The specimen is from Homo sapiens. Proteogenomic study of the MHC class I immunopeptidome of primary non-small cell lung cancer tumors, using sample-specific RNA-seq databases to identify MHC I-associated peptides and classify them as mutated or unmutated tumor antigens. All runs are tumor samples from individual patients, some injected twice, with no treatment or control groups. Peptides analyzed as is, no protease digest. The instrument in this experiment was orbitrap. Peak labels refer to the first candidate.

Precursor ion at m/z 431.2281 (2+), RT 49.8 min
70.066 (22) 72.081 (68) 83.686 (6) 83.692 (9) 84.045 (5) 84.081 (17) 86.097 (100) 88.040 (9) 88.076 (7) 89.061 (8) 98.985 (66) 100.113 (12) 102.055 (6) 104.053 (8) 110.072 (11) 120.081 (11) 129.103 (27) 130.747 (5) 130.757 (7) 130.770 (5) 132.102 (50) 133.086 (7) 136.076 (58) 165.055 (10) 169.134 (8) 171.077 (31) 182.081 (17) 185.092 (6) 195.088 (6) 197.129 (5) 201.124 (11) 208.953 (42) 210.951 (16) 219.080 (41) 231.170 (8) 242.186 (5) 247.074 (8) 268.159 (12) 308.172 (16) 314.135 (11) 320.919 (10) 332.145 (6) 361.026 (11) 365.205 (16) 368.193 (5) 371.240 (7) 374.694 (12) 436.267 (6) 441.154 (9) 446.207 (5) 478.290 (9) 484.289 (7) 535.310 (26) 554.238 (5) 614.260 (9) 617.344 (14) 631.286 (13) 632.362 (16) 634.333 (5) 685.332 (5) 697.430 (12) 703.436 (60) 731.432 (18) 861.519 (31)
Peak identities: 86.10 [Imm-L/I] | 72.08 [Imm-V] | 132.10 [y1] | 219.08 [a2] | 84.08 [Imm-K-NH3] | 365.21 [y7-NH3++] | 631.29 [b6] | 88.04 [a1] | 614.26 [b6-NH3] | 247.07 [b2] | 104.05 [Imm-M] | 231.17 [y2] | 446.21 [b4]
Best hit: DMKAANVL, 0.95
Calculated mass: 860.4426 Da; Matched intensity: 32%; Cleavages seen: 4 of 7; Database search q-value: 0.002
Likely also present: RAHIGPVL (2+, m/z 431.77): 478.29 [b4] | 535.31 [b5] | 632.36 [b6] | 731.43 [b7]